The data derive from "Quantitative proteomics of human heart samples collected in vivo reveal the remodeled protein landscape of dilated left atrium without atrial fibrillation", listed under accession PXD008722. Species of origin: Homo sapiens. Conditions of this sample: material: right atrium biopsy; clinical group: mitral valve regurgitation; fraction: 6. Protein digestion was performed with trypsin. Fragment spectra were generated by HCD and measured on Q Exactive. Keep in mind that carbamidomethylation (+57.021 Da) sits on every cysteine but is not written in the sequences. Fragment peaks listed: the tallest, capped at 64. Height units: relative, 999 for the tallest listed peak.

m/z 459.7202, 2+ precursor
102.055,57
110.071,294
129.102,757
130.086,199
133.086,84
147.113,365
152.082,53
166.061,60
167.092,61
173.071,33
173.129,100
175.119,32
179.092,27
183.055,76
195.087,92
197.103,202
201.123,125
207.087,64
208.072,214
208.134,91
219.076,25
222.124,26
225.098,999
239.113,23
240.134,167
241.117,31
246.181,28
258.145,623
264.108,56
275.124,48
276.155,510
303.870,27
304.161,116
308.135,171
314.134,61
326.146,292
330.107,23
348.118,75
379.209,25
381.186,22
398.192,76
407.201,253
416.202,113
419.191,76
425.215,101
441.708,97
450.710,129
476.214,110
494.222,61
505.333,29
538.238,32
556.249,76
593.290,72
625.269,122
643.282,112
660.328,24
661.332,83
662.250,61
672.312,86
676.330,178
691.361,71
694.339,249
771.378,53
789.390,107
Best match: SHTVW(+31.99)EK
How sure: 0.90
Modified residues: dioxidation on W5; Monoisotopic mass: 917.4243 Da; Error: +1.7 ppm; Bond coverage: 6 of 6; Taxon: Homo sapiens; Neutral mass: 917.426 Da; Order taken from the database: none
Fragment assignments: b(2) at 225.098 | y(1)-H2O at 129.102 | y(2)-H2O at 258.145 | y(2) at 276.155 | y(1) at 147.113 | imm H at 110.071 | b(3) at 326.146 | b(4)-H2O at 407.201 | y(5) at 694.339 | a(2) at 197.103 | y(1)-NH3 at 130.086 | y(5)-H2O at 676.330 | b(3)-H2O at 308.135 | precursor-H2O 2+ at 450.710 | internal-TV at 201.123 | b(5)-H2O at 625.269 | y(6) 2+ at 416.202 | b(5) at 643.282 | y(3)-H2O at 476.214 | b(4) at 425.215 | internal-TV-CO at 173.129 | internal-HTVW(+31.99) at 556.249 | internal-TVW(+31.99) at 419.191 | internal-W(+31.99)E at 348.118 | y(4) at 593.290 | b(2)-H2O at 207.087 | y(3) at 494.222 | imm E at 102.055 | internal-W(+31.99)E-H2O at 330.107 | internal-HT at 239.113